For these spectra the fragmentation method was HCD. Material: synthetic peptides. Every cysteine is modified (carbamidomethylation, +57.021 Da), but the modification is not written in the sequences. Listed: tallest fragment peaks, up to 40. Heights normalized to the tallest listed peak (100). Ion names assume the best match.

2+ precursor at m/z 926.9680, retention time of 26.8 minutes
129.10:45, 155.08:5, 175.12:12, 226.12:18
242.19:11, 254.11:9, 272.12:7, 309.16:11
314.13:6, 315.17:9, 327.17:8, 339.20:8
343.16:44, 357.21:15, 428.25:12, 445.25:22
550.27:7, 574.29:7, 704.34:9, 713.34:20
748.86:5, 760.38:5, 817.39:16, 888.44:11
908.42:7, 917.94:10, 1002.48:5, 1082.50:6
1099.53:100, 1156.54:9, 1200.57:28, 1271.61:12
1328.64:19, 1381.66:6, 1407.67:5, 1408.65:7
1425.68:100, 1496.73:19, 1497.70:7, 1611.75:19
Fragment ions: int PG at 155.08 | y1 at 175.12 | int APG at 226.12 | b2 at 242.19 | int KDA at 315.17 | int PGAT at 327.17 | b3-18 at 339.20 | b3 at 357.21 | b4 at 428.25 | y4 at 445.25 | y10(2+) at 550.27 | y5 at 574.29 | y14-18(2+) at 704.34 | y14(2+) at 713.34 | y15(2+) at 748.86 | y6 at 760.38 | y7 at 817.39 | y8 at 888.44 | y9 at 1002.48 | y10-17 at 1082.50 | y10 at 1099.53 | y11 at 1200.57 | y12 at 1271.61 | y13 at 1328.64 | y14-18 at 1407.67 | y14-17 at 1408.65 | y14 at 1425.68 | y15 at 1496.73 | y16 at 1611.75
Match: LKDAPGATPNAGWEGNVR
Confidence: confident, 99%
Other contenders: none close
Molecular formula: C80H125N25O26
Precursor mass error: -0.7 ppm
Cleavages seen: 14 of 17
Precursor neutral mass: 1851.921 Da
Order not shown by the fragments: L1-K2, G15-V17